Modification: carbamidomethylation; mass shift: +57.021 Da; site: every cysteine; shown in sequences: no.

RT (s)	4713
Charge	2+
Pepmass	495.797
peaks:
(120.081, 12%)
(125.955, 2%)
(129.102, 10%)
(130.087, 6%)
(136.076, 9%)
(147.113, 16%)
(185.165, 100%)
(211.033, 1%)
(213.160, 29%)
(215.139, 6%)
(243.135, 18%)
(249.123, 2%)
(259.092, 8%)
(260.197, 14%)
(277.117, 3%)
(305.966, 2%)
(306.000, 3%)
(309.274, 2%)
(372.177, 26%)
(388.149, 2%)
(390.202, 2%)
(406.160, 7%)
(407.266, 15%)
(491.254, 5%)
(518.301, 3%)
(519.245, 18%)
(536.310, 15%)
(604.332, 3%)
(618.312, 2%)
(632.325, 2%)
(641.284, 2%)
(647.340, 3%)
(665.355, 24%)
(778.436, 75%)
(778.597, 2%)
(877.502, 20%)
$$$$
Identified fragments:
y1 +K 147.113
y2 +L 260.197
y3 +F 407.266
y4 +E 536.310
y5 +E 665.355
y6 +I 778.436
y7 +V 877.502
b2 +IV 213.160
y1-H2O 129.102
y1-NH3 130.087
y4-H2O 518.301
y5-H2O 647.340
a2 185.165
internal IE-CO 215.139
internal IE 243.135
internal EF-CO 249.123
internal EE 259.092
internal EF 277.117
internal IEE 372.177
internal EEF-H2O 388.149
internal EFL 390.202
internal EEF 406.160
internal IEEF 519.245
imm. F 120.081
Best candidate: IVIEEFLK
Certainty: 0.99
Bond coverage: 7 of 7; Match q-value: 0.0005; Taxon: Clostridioides difficile; Neutral mass: 989.579 Da; Stretches of unproven order: none

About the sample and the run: Sample species: Clostridioides difficile 630. Experimental condition: strain: 630; material: spores; extract: total spore proteins, urea 8 M. Protease used: trypsin. Precursors were fragmented using HCD; instrument: Q Exactive HF.